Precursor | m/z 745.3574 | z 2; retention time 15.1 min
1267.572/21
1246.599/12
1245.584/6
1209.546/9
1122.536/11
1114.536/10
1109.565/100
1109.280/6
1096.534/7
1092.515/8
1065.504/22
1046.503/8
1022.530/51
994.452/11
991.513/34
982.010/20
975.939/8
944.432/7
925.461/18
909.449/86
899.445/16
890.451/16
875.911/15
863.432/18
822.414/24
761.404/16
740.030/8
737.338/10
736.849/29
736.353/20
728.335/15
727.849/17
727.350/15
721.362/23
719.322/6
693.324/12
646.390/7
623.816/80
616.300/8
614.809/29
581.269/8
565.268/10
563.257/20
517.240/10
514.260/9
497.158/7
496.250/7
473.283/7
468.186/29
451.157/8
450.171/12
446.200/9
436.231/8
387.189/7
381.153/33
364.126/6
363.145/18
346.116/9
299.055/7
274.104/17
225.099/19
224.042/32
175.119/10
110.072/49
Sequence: NEHSISTGVEFNR (secure, 99%)
Mods: none
Chemical formula: C62H96N20O23
Precursor mass error: +3.0 ppm
Explained intensity: 56%
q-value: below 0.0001
Protein match: Urocanate hydratase (hutU, A0A8S0W209)
Protein positions: 637-649
Assigned peaks:
- 175.119: y1
- 436.231: y3
- 565.268: y4
- 721.362: y6
- 822.414: y7
- 909.449: y8
- 1022.530: y9
- 1109.565: y10
- 623.816: y11++
- 381.153: b3
- 468.186: b4
- 581.269: b5
- 614.809: y11-H2O++
- 363.145: b3-H2O
- 364.126: b3-NH3
- 450.171: b4-H2O
- 451.157: b4-NH3
- 563.257: b5-H2O
- 736.353: parent-H2O++
- 736.849: parent-NH3++
- 225.099: internal HS
- 110.072: H immonium
Another precursor seems to contribute: SGEIVREQQSMTEDEIRTK (3+), giving b3 274.104, b4 387.189, y5 646.390, y8 991.513

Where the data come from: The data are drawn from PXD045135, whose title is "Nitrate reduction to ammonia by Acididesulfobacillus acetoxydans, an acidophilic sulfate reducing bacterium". The sample is from Acididesulfobacillus acetoxydans. Experimental condition: strain: DSM 29876; material: cells; medium: anoxic basal medium with glycerol and yeast extract; time: mid-exponential phase; treatment: nitrate as electron acceptor (20 mM nitrate). The sample was digested using trypsin. Fragmentation was carried out by HCD, with Orbitrap Exploris 480 as the instrument.